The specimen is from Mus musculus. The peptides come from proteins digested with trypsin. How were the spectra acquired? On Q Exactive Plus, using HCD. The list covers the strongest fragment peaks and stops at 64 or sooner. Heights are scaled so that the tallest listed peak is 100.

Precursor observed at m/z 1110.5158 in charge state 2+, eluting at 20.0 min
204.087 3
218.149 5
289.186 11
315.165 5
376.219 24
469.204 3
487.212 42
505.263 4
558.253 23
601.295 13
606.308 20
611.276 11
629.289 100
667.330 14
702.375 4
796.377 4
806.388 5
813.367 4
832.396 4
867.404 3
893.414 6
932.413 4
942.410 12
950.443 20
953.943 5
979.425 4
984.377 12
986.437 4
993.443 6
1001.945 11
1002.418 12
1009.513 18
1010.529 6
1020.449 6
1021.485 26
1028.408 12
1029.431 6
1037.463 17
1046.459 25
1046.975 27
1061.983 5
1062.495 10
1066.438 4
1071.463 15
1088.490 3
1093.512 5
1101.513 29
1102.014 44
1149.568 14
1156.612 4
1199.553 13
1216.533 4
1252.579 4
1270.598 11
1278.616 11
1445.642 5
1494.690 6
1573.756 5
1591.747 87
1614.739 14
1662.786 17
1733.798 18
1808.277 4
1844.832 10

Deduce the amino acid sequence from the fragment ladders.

In neutral form, the 2+ precursor at m/z 1110.5158 has a mass of 2219.017 Da.

The y-ion series, read from the C-terminus, with a start of 19.018 (water plus a proton):
y2 218.149: +199.131 = possibly A + K
y3 289.186: +71.037 = A
y4 376.219: +87.033 = S
y5 505.263: +129.044 = E
y6 606.308: +101.045 = T
y8 806.388: +200.080 = possibly A + E
y9 893.414: +87.026 = S
y10 950.443: +57.029 = G
y11 1021.485: +71.042 = A
y12 1149.568: +128.083 = K
y13 1278.616: +129.048 = E
y15 1494.690: +216.074 = possibly D + T, or E + S
y16 1591.747: +97.057 = P
y17 1662.786: +71.039 = A
Difference between MH+ and the last y ion: 557.24 = a stretch that the mass alone does not identify

b ladder, read from the N-terminal end, beginning with a proton (1.007):
b ion 315.165: +314.158 = possibly K + W, or Q + W
b ion 487.212: +172.047 = possibly D + G
b ion 558.253: +71.041 = A
b ion 629.289: +71.036 = A
b ion 813.367: +184.078 = possibly P + S
b ion 942.410: +129.043 = E
b ion 1071.463: +129.053 = E
b ion 1199.553: +128.090 = K
b ion 1270.598: +71.045 = A
b ion 1614.739: +344.141 = a stretch that the mass alone does not identify
b ion 1844.832: +230.093 = possibly E + T, or M + V

The complement of y 1494.690 lies 87.03 from b 813.367: S

What the steps support is <314.158><172.047>AAPSEEKAGS<200.080>TESA<199.131>; they leave the rest open.

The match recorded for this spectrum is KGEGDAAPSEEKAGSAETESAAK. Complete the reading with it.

KGE accounts for the 314.158 gap (calc. 314.159).
GD accounts for the 172.047 gap (calc. 172.048).
AE accounts for the 200.080 gap (calc. 200.080).
AK accounts for the 199.131 gap (calc. 199.132).
The peptide's calculated mass is 2219.019 Da.

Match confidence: 99%
Marked peaks: 218.149: y2, 289.186: y3, 315.165: b3, 376.219: y4, 469.204: b5-H2O, 487.212: b5, 505.263: y5, 558.253: b6, 601.295: a7, 606.308: y6, 611.276: b7-H2O, 629.289: b7, 796.377: y16²⁺, 806.388: y8, 813.367: b9, 867.404: y18²⁺, 893.414: y9, 942.410: b10, 950.443: y10, 993.443: b21-NH3²⁺, 1001.945: b21²⁺, 1021.485: y11, 1037.463: b22²⁺, 1046.459: y22²⁺, 1071.463: b11, 1101.513: p-H2O²⁺, 1102.014: p-NH3²⁺, 1149.568: y12, 1199.553: b12, 1252.579: b13-H2O, 1270.598: b13, 1278.616: y13, 1494.690: y15, 1573.756: y16-H2O, 1591.747: y16, 1614.739: b17, 1662.786: y17, 1733.798: y18, 1844.832: b19